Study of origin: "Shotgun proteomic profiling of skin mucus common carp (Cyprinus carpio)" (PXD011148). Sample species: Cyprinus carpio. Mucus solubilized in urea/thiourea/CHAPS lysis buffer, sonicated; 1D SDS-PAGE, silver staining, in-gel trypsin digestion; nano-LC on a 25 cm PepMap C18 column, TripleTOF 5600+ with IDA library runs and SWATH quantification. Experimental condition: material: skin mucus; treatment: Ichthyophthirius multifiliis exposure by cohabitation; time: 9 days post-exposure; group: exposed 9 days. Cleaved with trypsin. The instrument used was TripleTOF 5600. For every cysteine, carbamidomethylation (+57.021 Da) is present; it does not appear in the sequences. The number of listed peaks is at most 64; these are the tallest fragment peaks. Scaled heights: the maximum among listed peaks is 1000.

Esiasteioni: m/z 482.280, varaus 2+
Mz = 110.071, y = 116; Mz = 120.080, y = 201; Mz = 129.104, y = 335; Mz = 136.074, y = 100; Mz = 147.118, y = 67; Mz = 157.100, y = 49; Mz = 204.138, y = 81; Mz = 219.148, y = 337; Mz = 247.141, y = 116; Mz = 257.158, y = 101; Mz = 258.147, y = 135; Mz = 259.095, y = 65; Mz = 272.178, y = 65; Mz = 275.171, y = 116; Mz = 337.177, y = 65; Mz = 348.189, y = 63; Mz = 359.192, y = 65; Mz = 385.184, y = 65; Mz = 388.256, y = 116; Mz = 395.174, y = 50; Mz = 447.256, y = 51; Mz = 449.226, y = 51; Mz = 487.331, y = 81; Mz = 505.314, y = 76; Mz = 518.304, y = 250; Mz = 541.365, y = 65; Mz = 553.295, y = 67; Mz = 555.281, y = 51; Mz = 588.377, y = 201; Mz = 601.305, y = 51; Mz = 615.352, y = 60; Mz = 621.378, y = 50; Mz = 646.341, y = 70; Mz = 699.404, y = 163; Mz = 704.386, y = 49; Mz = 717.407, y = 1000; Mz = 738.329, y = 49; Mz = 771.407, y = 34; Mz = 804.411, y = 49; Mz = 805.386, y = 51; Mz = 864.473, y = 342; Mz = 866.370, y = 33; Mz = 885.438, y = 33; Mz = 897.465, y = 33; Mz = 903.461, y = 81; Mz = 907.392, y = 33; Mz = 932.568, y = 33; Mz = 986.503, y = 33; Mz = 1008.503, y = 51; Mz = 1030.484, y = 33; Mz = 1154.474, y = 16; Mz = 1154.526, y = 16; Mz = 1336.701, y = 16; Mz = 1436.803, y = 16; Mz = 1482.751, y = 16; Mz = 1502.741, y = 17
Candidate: VFETVLQK, 0.99
Mods: none
Chemical formula: C45H74N10O13
Theoretical neutral mass: 962.5437 Da
Bonds covered: 6 of 7
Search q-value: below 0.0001
Precursor neutral mass: 962.545 Da
Order not shown by the fragments: Q7-K8
Assignments: 717.407 y6+, 864.473 y7+, 219.148 a2+, 120.080 F immonium, 588.377 y5+, 699.404 y6-H2O+, 258.147 y2-NH3+, 247.141 b2+, 275.171 y2+, 388.256 y3+, 487.331 y4+, 348.189 a3+